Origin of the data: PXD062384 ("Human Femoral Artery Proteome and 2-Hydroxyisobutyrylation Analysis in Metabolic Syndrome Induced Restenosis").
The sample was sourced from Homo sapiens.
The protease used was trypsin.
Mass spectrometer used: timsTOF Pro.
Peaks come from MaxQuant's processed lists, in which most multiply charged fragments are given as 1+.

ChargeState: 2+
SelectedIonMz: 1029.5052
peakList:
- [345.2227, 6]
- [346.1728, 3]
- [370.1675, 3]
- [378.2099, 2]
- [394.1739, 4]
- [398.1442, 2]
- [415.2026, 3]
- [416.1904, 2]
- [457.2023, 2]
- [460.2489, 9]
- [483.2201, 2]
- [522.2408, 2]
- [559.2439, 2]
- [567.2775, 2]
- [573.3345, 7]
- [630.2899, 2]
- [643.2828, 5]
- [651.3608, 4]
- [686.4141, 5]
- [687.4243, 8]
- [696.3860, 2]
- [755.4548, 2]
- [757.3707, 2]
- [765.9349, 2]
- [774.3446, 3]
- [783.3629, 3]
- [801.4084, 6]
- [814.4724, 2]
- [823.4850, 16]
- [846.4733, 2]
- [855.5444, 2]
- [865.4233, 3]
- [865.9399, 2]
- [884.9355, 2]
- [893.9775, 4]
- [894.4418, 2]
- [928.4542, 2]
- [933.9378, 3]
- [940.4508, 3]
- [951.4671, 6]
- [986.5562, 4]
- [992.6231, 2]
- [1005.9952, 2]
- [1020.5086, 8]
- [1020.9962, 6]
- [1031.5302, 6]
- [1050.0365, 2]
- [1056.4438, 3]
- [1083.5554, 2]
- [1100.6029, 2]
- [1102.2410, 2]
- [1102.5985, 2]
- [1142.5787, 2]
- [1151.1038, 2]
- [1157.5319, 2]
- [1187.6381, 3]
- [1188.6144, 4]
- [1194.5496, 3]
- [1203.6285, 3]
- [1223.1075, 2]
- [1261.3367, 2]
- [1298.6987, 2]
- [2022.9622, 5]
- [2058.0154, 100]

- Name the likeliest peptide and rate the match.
  GVDGQWDLSNYHLLDLGR
ID confidence: almost certain

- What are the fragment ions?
  345.2227 y3 +LGR, 460.2489 y4 +D, 573.3345 y5 +L, 686.4141 y6 +L, 823.4850 y7 +H, 986.5562 y8 +Y, 1100.6029 y9 +N, 1187.6381 y10 +S, 801.4084 y13(2+) +WDL, 865.4233 y14(2+) +Q, 951.4671 y16(2+) +DG, 457.2023 b5, 643.2828 b6 +W, 1083.5554 y9-17, 884.9355 y15-18(2+), 933.9378 b17-17(2+), 1020.5086 prec-18(2+), 1020.9962 prec-17(2+)

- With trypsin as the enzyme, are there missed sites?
  Missed cleavages: none.